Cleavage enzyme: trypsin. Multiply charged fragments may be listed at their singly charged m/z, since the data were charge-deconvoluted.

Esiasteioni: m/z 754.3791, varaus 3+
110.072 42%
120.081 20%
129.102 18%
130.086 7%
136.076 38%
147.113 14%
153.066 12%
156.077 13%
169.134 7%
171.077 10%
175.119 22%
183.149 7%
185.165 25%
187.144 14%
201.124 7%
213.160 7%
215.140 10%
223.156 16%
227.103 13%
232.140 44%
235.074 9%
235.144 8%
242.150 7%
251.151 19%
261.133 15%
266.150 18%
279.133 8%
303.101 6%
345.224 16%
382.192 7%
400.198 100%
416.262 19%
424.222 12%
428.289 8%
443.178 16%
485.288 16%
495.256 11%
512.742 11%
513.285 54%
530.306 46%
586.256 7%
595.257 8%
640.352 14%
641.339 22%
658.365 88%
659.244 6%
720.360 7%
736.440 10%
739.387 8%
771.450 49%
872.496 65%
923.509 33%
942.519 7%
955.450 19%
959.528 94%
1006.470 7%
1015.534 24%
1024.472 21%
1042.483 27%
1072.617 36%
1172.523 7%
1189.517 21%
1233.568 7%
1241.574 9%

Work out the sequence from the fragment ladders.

The precursor has m/z 754.3791 and charge 3+, which gives a neutral mass of 2260.115 Da.

y series (read from the C-terminus; start 19.018, water plus a proton):
y1 175.119: +156.101 = R
y2 232.140: +57.021 = G
y3 345.224: +113.084 = L/I
y4 416.262: +71.038 = A
y5 530.306: +114.044 = N
y6 658.365: +128.059 = Q
y7 771.450: +113.085 = L/I
y8 872.496: +101.046 = T
y9 959.528: +87.032 = S
y10 1072.617: +113.089 = L/I
Intact peptide (MH+) less the final y ion: 1188.51 = an unresolved gap

b series | from N-terminus | start H+ (1.007):
b? 400.198: +399.191 = an unresolved gap
b? 513.285: +113.087 = L/I
b? 739.387: +226.102 = a gap (could be E + P, in either order)
b? 955.450: +216.063 = a gap (could be D + T, or E + S, in either order)
b? 1042.483: +87.033 = S
b? 1189.517: +147.034 = M(+15.99)

Reading, N- to C-terminus: {399.191}L{226.102}{216.063}SM[Oxidation]LSTLQNALGR (unresolved stretches are given as masses). Mass does not tell L from I, so L stands for either.

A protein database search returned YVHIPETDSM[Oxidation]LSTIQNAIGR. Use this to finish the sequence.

Gap 399.191 -> YVH (399.191)
Gap 226.102 -> PE (226.095)
Gap 216.063 -> TD (216.075)
Total: 2260.116 Da calculated, 2260.115 Da from the precursor.

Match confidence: firm, 99%
Peak labels: 175.119 = y(1) +R; 232.140 = y(2) +G; 345.224 = y(3) +I; 416.262 = y(4) +A; 530.306 = y(5) +N; 658.365 = y(6) +Q; 771.450 = y(7) +I; 872.496 = y(8) +T; 959.528 = y(9) +S; 1072.617 = y(10) +L; 400.198 = b(3) +YVH; 513.285 = b(4) +I; 739.387 = b(6) +PE; 955.450 = b(8) +TD; 1042.483 = b(9) +S; 1189.517 = b(10) +M[Oxidation]; 595.257 = b(10)++; 641.339 = y(6)-NH3; 382.192 = b(3)-H2O; 1024.472 = b(9)-H2O; 512.742 = b(9)-H2O++; 586.256 = b(10)-H2O++; 235.144 = a(2); 485.288 = a(4); 187.144 = internal-TI-CO; 201.124 = internal-LS; 215.140 = internal-TI; 223.156 = internal-HI-CO; 227.103 = internal-PE; 235.074 = internal-SM[Oxidation]; 242.150 = internal-IQ; 251.151 = internal-HI; 443.178 = internal-PETD; 110.072 = Imm-H; 136.076 = Imm-Y